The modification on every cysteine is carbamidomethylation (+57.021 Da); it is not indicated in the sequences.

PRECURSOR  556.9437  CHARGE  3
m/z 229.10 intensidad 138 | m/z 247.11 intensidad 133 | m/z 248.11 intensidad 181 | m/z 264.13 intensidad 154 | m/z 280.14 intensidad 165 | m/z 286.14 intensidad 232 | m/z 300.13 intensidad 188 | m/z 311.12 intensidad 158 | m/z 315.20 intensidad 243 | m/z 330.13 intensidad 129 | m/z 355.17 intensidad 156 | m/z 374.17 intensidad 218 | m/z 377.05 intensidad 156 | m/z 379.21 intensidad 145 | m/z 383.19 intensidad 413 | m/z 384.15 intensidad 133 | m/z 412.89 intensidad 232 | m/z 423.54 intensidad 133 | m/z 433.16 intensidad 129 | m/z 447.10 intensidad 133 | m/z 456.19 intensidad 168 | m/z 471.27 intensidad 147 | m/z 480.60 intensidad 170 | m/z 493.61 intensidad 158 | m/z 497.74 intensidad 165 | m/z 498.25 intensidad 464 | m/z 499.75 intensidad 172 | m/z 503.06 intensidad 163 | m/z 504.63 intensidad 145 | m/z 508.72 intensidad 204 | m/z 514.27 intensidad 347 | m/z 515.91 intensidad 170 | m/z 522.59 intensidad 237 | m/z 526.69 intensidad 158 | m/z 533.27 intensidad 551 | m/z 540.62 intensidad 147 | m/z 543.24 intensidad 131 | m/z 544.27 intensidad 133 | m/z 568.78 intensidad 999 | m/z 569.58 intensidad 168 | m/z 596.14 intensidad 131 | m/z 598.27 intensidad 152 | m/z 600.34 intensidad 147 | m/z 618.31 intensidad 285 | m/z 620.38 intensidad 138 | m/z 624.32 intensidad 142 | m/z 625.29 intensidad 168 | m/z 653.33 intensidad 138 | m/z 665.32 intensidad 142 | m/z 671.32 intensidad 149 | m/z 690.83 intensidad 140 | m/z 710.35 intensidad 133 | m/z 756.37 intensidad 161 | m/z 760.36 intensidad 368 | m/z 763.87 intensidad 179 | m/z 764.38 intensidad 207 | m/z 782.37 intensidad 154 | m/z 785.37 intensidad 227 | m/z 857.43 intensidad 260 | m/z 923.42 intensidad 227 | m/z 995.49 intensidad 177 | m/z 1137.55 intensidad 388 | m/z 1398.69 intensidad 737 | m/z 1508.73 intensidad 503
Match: AAQYVAAHPGEVCPAK
P(correct): 0.99
Lower-ranked matches: none
Molecular formula: C73H113N21O22S; Bond coverage: 8 of 15; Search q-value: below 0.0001; Species: Caulobacter vibrioides
Assigned peaks:
ion	m/z
y3 +PAK	315.20
y7	760.36
y8 +P	857.43
y9^2+ +H	497.74
y11^2+ +AA	568.78
y12^2+ +V	618.31
y13 +Y	1398.69
y14^2+ +Q	763.87
b5	533.27
y13-H2O^2+	690.83
y14-H2O	1508.73
int AAH	280.14
int GEV	286.14
int PGEV	383.19

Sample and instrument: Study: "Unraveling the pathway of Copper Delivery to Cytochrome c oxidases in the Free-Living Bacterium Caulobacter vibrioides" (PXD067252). This sample is of Caulobacter vibrioides NA1000 origin. Sample conditions: strain: NA1000; material: whole cells. Digested with trypsin. Run on timsTOF Pro.